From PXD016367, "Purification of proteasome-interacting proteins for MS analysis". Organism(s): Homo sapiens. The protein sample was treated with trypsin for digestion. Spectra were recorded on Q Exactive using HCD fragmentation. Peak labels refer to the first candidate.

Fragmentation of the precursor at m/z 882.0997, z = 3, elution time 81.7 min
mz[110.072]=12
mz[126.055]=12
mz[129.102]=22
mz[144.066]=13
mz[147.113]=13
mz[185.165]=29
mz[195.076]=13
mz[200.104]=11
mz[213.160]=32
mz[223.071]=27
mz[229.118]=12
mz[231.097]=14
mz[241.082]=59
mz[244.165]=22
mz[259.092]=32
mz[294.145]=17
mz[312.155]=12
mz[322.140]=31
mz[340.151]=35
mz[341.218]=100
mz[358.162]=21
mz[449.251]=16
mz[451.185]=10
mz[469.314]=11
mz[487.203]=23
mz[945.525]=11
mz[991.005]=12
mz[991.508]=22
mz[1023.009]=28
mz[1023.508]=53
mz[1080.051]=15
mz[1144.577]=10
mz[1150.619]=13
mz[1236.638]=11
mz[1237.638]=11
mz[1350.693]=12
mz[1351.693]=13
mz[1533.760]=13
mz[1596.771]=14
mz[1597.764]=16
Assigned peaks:
147.11 → y1 +K
244.17 → y2 +P
341.22 → y3 +P
469.31 → y4 +K
1596.77 → y13
1023.01 → y17++
259.09 → b2 +(ac)-ES
358.16 → b3 +V
487.20 → b4 +E
129.10 → y1-H2O
449.25 → y8-H2O++
991.01 → y17-CH4SO++
241.08 → b2-H2O
340.15 → b3-H2O
144.07 → a1
231.10 → a2
229.12 → internal VE
110.07 → imm. H
991.51 → y17-CH4SO++ isotope
1023.51 → y17++ isotope
1597.76 → y13 isotope
Possible identities:
  (ac)-ESVELPLTHPEYYEEM(ox)GIKPPK 40%
Precursor neutral mass: 2643.277 Da